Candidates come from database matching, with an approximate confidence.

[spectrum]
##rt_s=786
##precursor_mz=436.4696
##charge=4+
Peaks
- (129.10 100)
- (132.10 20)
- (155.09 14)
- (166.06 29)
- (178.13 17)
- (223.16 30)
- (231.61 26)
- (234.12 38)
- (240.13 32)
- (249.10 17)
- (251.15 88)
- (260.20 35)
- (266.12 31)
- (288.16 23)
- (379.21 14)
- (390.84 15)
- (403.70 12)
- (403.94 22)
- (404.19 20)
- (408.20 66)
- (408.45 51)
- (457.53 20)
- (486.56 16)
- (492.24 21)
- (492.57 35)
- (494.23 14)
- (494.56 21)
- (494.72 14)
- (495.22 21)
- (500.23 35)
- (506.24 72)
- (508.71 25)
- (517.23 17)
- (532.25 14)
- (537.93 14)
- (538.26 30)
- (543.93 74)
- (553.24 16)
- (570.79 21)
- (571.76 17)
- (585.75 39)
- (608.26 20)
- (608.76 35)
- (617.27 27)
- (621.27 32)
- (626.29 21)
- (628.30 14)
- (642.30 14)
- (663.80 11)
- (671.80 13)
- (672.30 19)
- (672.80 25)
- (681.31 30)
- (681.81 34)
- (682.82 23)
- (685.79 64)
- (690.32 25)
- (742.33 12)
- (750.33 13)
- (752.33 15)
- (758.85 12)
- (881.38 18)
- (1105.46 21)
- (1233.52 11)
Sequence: LHQSHEEREHAEKL
Conf.: 99%
PTMs: none; Intensity explained: 28%; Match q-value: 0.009; From protein: Ferritin heavy chain (FTH1, P02794); Residues: 57-70; Organism: Homo sapiens; Measured neutral mass: 1741.849 Da; Order not fixed by the main ion series: S4-H5, E6-H10, A11-E12
Ion assignments: 132.10 [y1] | 223.16 [a2] | 251.15 [b2] | 260.20 [y2] | 379.21 [b3] | 408.20 [y13++++] | 408.45 [y13++++ isotope] | 495.22 [b12+++] | 537.93 [b13+++] | 543.93 [y13+++] | 570.79 [y9++] | 642.30 [b10++] | 682.82 [y11++] | 742.33 [b12++]

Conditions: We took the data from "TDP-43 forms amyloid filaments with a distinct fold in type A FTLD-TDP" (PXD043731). The analysed material came from Homo sapiens. Protein digestion was performed with chymotrypsin. The instrument in this experiment was Orbitrap Eclipse; ions were fragmented by HCD.